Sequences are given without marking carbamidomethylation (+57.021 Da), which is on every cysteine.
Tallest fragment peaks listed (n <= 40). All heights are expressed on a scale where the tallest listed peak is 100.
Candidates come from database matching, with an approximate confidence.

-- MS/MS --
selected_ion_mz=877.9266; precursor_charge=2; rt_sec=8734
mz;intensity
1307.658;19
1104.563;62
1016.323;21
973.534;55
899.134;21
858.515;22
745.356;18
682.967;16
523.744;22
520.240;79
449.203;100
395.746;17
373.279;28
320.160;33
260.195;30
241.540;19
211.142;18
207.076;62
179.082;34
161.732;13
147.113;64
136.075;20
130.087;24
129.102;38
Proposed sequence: (+43.01)-YLEAMMDTQQQLIK (highly likely, 90%)
Modifications: carbamylation on the N-terminus
Chemical formula: C75H123N19O25S2
Precursor mass error: +0.4 ppm
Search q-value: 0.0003
Source protein: Sorting nexin-2 (NEMVEDRAFT_v1g134716, A7SW17)
Observed mass: 1753.839 Da
Order taken from the database: D7-Q11
Peak identities: 147.113 = y1; 260.195 = y2; 373.279 = y3; 973.534 = y8; 1104.563 = y9; 207.076 = b1; 320.160 = b2; 449.203 = b3; 520.240 = b4; 129.102 = y1-H2O; 130.087 = y1-NH3; 179.082 = a1; 136.075 = Imm-Y

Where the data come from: Sampled organism(s): Nematostella vectensis. The digesting enzyme was trypsin. Setup: Q Exactive, HCD.